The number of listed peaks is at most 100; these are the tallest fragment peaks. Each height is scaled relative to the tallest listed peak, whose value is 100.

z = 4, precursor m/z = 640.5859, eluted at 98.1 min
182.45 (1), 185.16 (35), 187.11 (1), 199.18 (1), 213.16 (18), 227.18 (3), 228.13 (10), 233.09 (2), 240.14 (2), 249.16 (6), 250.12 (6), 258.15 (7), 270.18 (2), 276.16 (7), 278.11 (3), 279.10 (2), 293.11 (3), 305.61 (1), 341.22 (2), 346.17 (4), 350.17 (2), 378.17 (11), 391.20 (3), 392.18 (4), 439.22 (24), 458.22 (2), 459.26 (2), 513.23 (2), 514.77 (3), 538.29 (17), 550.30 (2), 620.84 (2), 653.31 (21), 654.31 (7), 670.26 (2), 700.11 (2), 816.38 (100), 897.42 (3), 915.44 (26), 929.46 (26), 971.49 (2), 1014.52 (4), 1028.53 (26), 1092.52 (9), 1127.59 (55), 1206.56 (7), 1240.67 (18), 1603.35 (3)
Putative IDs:
  IVGLDKAESDVILNYLYDVYEK, probability 99%
Modified residues: none
Elemental formula: C118H183N25O38
Precursor mass error: -0.4 ppm
Intensity explained: 84%
Backbone bonds with an ion: 13 of 21
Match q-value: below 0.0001
Species: Sordaria macrospora
Order taken from the database: I1-V2, L4-D10, E21-K22
Peaks accounted for: {"816.38": "y6", "1127.59": "b11", "185.16": "a2", "929.46": "y7", "1028.53": "b10", "439.22": "y3", "653.31": "y5", "1240.67": "b12", "213.16": "b2", "538.29": "y4", "378.17": "YDV internal", "228.13": "LN internal", "1092.52": "y8", "1206.56": "y9", "258.15": "y2-H2O", "276.16": "y2", "250.12": "NY-CO internal", "392.18": "LYD internal", "293.11": "YE internal", "391.20": "LNY internal", "514.77": "b10++", "278.11": "NY internal", "620.84": "b12++", "279.10": "YD internal", "270.18": "b3", "341.22": "ILN internal"}

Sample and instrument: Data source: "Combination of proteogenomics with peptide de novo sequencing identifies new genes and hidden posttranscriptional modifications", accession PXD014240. organism=Sordaria macrospora. Digestion protease: trypsin.